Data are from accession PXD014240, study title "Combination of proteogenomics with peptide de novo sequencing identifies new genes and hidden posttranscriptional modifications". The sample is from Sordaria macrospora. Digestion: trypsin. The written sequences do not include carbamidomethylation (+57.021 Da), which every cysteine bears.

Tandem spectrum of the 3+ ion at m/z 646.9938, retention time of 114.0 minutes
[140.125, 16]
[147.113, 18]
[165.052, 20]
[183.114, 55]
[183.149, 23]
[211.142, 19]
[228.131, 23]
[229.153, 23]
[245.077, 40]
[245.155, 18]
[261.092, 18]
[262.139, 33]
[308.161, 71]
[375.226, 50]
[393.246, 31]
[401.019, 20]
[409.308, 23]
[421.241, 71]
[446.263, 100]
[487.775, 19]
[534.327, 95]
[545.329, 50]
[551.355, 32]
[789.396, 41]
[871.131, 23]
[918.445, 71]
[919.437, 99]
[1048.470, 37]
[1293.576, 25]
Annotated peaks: 147.113 (y1), 183.114 (a2), 183.149 (int PL-CO), 211.142 (int PL), 245.077 (int ED), 261.092 (int ME), 262.139 (y2), 308.161 (b3), 375.226 (y3), 393.246 (a4), 421.241 (b4), 446.263 (y4), 534.327 (b5), 545.329 (y5), 551.355 (int PLLLN), 789.396 (y7), 918.445 (y8)
Candidate peptides:
#1 (pyro)-QVPLLLNMEEDEVALDK 0.99
Elemental formula: C85H139N19O30S
Cleavages seen: 10 of 16
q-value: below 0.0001
Protein: Probable vacuolar protein sorting-associated protein 16 homolog (SMACR_00085, A0A8S8ZK09)
Position in protein: 536-552
Precursor neutral mass: 1937.960 Da
Residues whose order the peaks leave open: Q1-P3, L6-E9, D11-E12